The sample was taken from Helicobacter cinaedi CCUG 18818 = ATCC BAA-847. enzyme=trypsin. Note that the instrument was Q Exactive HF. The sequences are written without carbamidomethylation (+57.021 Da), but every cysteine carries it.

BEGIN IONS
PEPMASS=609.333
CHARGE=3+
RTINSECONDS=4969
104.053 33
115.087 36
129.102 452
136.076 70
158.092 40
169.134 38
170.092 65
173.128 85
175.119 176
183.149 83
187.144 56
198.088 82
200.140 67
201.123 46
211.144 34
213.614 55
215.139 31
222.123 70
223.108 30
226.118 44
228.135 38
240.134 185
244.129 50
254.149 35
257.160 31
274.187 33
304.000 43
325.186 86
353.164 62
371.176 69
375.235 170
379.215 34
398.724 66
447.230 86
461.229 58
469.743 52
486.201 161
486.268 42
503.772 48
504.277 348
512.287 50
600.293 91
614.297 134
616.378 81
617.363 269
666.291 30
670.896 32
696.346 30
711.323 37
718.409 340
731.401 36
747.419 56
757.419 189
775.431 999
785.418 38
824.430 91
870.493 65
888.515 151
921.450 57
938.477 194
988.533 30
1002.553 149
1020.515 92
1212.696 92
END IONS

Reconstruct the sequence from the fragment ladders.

Charge 3+ and m/z 609.333 put the neutral mass of the precursor at 1824.977 Da.

The y ions, taken from the C-terminus, build up from water plus a proton (19.018):
y1 175.119: +156.101 = R
y2 274.187: +99.068 = V
y3 375.235: +101.048 = T
y4 504.277: +129.042 = E
y5 617.363: +113.086 = L/I
y6 718.409: +101.046 = T
y7 775.431: +57.022 = G
y8 888.515: +113.084 = L/I
y9 1002.553: +114.038 = N
y11 1212.696: +210.143 = a gap, perhaps L/I + P
From the final y ion to the full peptide (MH+): 613.29 = a stretch that the mass alone does not identify

b series, reading in from the N-terminus, initial value a proton (1.007):
b? 240.134: +239.127 = a stretch that the mass alone does not identify
b? 371.176: +131.042 = M
b? 486.201: +115.025 = D
b? 614.297: +128.096 = K
b? 824.430: +210.133 = a gap, perhaps L/I + P
b? 938.477: +114.047 = N

Partial sequence: [239.127 Da]MDK[210.133 Da]NLGTLETVR. I and L are not distinguished.

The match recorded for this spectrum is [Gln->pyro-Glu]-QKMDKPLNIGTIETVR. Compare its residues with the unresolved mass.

239.127 Da is [Gln->pyro-Glu]-QK, whose residues add up to 239.127.
210.133 Da is PL, whose residues add up to 210.137.
Calculated mass 1824.977 Da; observed 1824.977 Da.

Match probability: 99%
Fragment ions: 775.431 [y7] | 504.277 [y4] | 718.409 [y6] | 617.363 [y5] | 938.477 [b8] | 757.419 [y7-H2O] | 240.134 [b2] | 175.119 [y1] | 375.235 [y3] | 486.201 [b4] | 888.515 [y8] | 1002.553 [y9] | 614.297 [b5] | 1212.696 [y11] | 824.430 [b7] | 325.186 [int(PLN)] | 173.128 [int(TV-CO)] | 183.149 [int(PL-CO)] | 222.123 [b2-H2O] | 371.176 [b3] | 200.140 [int(LN-CO)] | 353.164 [b3-H2O] | 461.229 [b8-NH3^2+] | 921.450 [b8-NH3] | 187.144 [int(TI-CO)] | 469.743 [b8^2+] | 244.129 [y4-NH3^2+] | 201.123 [int(TV)] | 486.268 [y4-H2O] | 158.092 [y1-NH3] | 785.418 [y14-NH3^2+] | 228.135 [int(LN)] | 379.215 [y7-H2O^2+] | 211.144 [int(PL)] | 274.187 [y2] | 104.053 [immonium M] | 670.896 [y12^2+] | 215.139 [int(TI)] | 257.160 [y2-NH3] | 223.108 [b2-NH3]